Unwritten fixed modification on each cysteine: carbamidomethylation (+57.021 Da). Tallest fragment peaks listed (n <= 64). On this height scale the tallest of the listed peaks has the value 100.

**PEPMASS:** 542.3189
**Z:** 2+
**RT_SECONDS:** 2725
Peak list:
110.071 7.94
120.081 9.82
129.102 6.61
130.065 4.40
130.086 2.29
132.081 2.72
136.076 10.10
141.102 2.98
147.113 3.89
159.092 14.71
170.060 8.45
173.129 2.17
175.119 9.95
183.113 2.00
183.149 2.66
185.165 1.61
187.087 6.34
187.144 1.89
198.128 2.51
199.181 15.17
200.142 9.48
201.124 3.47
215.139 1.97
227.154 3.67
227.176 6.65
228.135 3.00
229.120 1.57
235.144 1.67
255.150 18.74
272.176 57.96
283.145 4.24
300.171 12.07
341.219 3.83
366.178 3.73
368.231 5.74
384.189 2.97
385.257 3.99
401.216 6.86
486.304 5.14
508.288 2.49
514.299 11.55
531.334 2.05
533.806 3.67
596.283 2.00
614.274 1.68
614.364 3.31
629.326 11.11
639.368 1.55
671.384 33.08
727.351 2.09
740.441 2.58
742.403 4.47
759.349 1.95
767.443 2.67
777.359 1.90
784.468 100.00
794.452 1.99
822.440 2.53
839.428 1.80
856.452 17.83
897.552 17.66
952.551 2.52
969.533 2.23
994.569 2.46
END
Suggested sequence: WLLGQTPIR (prob. 0.98)
PTMs: none; Formula: C51H82N14O12; Calculated mass: 1082.6237 Da; Precursor error: -0.4 ppm; Explained intensity: 58%; Termini: one end was not made by the enzyme
Fragment ions: 784.47 -> y7; 272.18 -> a2; 671.38 -> y6; 897.55 -> y8; 199.18 -> LL-CO internal; 159.09 -> imm(W); 300.17 -> b2; 175.12 -> y1; 227.18 -> LL internal; 368.23 -> y3-NH3; 486.30 -> y4; 385.26 -> y3; 533.81 -> precursor-NH3^2+; 614.36 -> y5; 384.19 -> GQTP internal; 767.44 -> y7-NH3; 235.14 -> y4-NH3^2+

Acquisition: Cleavage enzyme: trypsin. Which instrument? Orbitrap Fusion Lumos.